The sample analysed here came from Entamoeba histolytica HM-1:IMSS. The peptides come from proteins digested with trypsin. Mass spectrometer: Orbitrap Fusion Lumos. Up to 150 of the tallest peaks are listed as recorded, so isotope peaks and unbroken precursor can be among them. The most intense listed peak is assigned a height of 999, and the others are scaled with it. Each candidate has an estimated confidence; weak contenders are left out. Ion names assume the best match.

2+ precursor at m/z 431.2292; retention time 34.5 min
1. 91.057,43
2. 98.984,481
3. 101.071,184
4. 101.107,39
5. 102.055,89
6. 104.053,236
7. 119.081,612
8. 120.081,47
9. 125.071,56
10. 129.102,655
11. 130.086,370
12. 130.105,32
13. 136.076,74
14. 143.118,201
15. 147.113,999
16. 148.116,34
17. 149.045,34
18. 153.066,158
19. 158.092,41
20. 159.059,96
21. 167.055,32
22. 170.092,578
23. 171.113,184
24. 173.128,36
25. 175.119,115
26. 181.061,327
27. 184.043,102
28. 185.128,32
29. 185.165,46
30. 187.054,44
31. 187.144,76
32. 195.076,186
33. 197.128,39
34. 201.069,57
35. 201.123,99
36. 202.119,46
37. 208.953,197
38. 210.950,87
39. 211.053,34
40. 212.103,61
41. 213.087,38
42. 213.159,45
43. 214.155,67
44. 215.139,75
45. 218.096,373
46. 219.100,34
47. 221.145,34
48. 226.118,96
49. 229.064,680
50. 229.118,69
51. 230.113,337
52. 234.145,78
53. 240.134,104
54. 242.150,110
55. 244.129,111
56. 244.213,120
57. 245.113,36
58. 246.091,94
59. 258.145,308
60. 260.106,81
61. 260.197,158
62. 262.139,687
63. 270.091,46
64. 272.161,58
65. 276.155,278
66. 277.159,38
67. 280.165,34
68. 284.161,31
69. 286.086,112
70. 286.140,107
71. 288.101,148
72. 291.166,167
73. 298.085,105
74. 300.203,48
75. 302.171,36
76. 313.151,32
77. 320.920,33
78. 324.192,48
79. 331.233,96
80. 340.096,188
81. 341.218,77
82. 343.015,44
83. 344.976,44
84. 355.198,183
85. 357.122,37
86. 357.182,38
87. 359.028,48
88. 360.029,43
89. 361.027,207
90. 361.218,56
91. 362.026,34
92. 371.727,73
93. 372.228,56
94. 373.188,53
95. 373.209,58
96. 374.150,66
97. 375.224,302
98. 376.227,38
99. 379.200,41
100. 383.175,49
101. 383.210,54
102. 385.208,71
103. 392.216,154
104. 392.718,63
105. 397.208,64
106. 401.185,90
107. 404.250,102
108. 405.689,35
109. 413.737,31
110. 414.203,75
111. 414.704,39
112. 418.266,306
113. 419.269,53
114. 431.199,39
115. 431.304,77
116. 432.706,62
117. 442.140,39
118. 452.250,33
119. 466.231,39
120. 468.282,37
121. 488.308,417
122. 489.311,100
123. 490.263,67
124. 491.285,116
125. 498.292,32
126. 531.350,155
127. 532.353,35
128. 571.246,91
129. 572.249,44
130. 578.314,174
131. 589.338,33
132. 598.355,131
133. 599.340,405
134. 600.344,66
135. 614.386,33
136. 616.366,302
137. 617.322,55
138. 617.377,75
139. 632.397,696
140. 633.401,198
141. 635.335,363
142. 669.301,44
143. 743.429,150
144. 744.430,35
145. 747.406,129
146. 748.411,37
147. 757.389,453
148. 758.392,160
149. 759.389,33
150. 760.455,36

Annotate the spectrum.
101.071: Q immonium
101.107: K immonium
102.055: E immonium
104.053: M immonium
129.102: y(1)-H2O+
130.086: y(1)-NH3+
130.105: y(1)-H2O+ isotope
147.113: y(1)+
148.116: y(1)+ isotope
218.096: a(2)+
219.100: a(2)+ isotope
229.064: b(2)-NH3+
246.091: b(2)+
258.145: y(2)-H2O+
276.155: y(2)+
277.159: y(2)+ isotope
341.218: int QLV
357.122: b(3)-NH3+
373.188: int MQL
374.150: b(3)+
375.224: y(3)+
376.227: y(3)+ isotope
488.308: y(4)+
489.311: y(4)+ isotope
598.355: y(5)-H2O+
599.340: y(5)-NH3+
600.344: y(5)-NH3+ isotope
616.366: y(5)+
747.406: y(6)+
748.411: y(6)+ isotope

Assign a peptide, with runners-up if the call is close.
NMQLVEK 0.99
Likely co-fragmented peptide: TQTISALK, charge 2, m/z 431.26; its peaks: b(2)+ 230.113, y(2)+ 260.197, y(3)+ 331.233, y(4)+ 418.266, y(5)+ 531.350, y(6)+ 632.397, y(7)+ 760.455